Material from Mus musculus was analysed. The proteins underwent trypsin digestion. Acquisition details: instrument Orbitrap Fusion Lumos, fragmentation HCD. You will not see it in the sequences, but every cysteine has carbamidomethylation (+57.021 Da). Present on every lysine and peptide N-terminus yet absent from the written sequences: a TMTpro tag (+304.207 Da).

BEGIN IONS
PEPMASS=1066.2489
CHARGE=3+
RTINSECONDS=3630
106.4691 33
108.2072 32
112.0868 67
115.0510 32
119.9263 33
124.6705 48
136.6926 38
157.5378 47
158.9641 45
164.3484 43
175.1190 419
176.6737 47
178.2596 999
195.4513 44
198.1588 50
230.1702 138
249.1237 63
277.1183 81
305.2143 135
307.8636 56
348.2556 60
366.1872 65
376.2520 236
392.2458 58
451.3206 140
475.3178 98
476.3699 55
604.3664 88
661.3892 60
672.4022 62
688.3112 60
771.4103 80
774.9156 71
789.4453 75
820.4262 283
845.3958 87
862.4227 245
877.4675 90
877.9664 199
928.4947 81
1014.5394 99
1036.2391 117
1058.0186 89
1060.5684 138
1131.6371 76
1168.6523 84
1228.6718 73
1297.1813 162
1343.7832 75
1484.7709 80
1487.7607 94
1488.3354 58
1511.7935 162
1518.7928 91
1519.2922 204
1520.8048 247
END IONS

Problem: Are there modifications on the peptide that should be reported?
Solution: Nope.

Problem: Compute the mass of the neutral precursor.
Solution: Take the m/z, subtract 1.00728, multiply what remains by 3, and you get 3195.725 Da.

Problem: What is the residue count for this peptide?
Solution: It has 22 residues.

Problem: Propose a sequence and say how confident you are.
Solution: AVEGQTQLLVVDKETDEELCRR (0.99)

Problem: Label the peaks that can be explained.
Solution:
- y1, 175.1190
- y6, 862.4227
- y10 2+, 820.4262
- b1, 376.2520
- b2, 475.3178
- b3, 604.3664
- b4, 661.3892
- b5, 789.4453
- b8, 1131.6371
- b10, 1343.7832
- b18 2+, 1297.1813
- b21 2+, 1511.7935
- y6-NH3, 845.3958
- a1, 348.2556
- precursor-NH3 3+, 1060.5684
- immonium R-NH3, 112.0868
- tag ion, 305.2143

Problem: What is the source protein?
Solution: Na(+)/H(+) exchange regulatory cofactor NHE-RF2 (Nherf2, Q9JHL1), residues 78 to 99.

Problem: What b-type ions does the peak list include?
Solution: b1, b2, b3, b4, b5, b8, b10, b18 and b21.

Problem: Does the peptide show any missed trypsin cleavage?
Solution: Number missed: 2, directly after K13 and R21.

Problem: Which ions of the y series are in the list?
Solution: y1, y6 and y10.